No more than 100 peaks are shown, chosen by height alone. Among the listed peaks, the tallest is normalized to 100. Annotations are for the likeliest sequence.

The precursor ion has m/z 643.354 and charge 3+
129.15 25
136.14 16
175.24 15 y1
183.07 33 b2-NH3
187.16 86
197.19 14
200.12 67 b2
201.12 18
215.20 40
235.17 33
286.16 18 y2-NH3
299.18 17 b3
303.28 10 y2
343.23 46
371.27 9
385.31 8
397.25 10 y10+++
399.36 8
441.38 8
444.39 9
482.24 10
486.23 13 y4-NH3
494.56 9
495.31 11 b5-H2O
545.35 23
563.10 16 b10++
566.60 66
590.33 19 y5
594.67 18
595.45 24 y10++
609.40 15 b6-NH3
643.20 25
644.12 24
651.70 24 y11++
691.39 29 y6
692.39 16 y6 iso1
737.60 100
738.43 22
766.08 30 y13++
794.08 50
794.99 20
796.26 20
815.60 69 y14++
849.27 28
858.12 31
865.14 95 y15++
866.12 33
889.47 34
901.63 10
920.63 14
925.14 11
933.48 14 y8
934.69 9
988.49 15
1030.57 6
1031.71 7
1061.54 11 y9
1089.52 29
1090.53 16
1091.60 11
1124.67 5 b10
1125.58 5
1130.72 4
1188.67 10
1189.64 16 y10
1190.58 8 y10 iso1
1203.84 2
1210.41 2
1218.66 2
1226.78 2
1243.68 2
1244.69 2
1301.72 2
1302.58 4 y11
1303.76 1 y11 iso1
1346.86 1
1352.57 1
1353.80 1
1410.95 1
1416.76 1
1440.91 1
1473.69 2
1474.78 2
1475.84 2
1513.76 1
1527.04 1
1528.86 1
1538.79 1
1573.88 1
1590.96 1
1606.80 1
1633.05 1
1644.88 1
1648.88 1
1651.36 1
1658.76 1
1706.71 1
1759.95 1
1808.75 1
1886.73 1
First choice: AQVVDLLQKELTSAEQR
Confidence in the match: high, 99%
Modifications: none | Share of listed intensity explained: 37% | Protein: Golgb1 protein (Golgb1, B2RWW2) | Location: 280-296 | Taxon: Mus musculus

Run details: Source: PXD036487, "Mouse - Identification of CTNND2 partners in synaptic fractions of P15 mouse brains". The origin of the sample is Mus musculus. Proteolysis was carried out with trypsin. Mass spectrometer: Orbitrap Fusion. Fragmentation method: HCD. MS2 resolution: low (0.5 m/z tolerance).